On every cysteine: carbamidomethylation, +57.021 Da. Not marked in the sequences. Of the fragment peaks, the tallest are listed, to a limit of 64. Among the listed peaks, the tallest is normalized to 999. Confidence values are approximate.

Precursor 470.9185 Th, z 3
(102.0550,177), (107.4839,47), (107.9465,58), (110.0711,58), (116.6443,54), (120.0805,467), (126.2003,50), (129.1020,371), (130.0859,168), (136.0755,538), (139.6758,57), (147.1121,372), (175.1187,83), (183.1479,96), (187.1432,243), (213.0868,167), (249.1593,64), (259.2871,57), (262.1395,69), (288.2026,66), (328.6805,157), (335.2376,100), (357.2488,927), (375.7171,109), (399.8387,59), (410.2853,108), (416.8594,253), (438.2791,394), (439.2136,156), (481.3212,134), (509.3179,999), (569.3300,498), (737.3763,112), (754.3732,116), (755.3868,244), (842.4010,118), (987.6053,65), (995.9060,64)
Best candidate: RIPAAM[Oxidation]GEPDPLK
Probability correct: 99%
Close rivals: none close
Precursor mass error: -0.0 ppm
Matched intensity: 62%
Cleavages seen: 6 of 12
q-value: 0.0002
From protein: TonB-dependent receptor, plug (Fjoh_0150, A5FNN2)
Location: 218-230
Stretches of unproven order: R1-A4, G7-E8, P9-D10, P11-L12
Ion assignments:
y(1)+	147.1121
y(3)+	357.2488
y(5)+	569.3300
y(7)+	755.3868
b(4)+	438.2791
b(5)+	509.3179
b(6)++	328.6805
y(1)-H2O+	129.1020
y(1)-NH3+	130.0859
y(7)-H2O+	737.3763
b(3)-H2O++	175.1187
a(4)+	410.2853
a(5)+	481.3212
internal PD	213.0868
imm(E)	102.0550

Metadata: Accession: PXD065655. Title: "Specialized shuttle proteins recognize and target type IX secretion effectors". Sample species: Flavobacterium johnsoniae. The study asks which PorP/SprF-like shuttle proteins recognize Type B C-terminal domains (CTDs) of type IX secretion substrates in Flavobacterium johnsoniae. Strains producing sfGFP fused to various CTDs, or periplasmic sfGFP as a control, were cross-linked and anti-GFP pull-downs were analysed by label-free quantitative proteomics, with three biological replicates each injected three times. For digestion, trypsin was used. MS instrument: Q Exactive Plus. Where isotope peaks gave a fragment's charge, it was converted to its singly charged m/z.